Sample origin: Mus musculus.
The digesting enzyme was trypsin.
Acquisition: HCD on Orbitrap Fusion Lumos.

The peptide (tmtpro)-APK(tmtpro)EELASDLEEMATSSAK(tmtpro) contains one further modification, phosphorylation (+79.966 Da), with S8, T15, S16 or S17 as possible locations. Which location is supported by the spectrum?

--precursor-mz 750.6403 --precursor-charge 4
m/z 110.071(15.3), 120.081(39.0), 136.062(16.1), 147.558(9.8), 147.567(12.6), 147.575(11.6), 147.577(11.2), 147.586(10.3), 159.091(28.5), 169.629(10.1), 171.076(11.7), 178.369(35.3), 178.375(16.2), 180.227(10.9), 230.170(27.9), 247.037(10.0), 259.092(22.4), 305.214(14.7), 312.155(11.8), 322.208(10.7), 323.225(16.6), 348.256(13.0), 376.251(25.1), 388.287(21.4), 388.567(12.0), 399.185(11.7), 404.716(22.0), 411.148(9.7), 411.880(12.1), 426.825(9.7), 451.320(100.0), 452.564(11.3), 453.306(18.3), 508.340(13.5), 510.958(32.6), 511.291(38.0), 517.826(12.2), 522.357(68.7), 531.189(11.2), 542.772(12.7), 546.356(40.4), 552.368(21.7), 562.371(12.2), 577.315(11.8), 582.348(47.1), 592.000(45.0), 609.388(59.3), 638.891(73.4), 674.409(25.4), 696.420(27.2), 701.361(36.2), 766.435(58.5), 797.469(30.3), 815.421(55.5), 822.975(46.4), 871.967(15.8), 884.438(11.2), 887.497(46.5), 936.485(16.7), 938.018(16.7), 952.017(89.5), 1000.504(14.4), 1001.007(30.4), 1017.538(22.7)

S8 accounts for y5 at 797.469, b9²⁺ at 815.421 and b12²⁺ at 1001.007, which T15 cannot do. A fit to y5 at 797.469, b9²⁺ at 815.421 and b12²⁺ at 1001.007 is obtained with S8 and not with S16. Fits S8, not S17: y3 at 609.388, b9²⁺ at 815.421 and b12²⁺ at 1001.007. The answer is S8, corresponding to (tmtpro)-APK(tmtpro)EELAS(ph)DLEEMATSSAK(tmtpro).

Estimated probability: 99%
Assignments: internal EE at 259.092, cleaved tag at 305.214, a1 at 348.256, b1 at 376.251, y1 at 451.320, b3²⁺ at 453.306, b4²⁺ at 517.826, y2 at 522.357, b5²⁺ at 582.348, y3 at 609.388, b6²⁺ at 638.891, b7²⁺ at 674.409, y4 at 696.420, b9-H3PO4²⁺ at 766.435, y5 at 797.469, b9²⁺ at 815.421, b10-H3PO4²⁺ at 822.975, b10²⁺ at 871.967, b11-H3PO4²⁺ at 887.497, b11²⁺ at 936.485, b12-H3PO4²⁺ at 952.017, b12²⁺ at 1001.007, b13-H3PO4²⁺ at 1017.538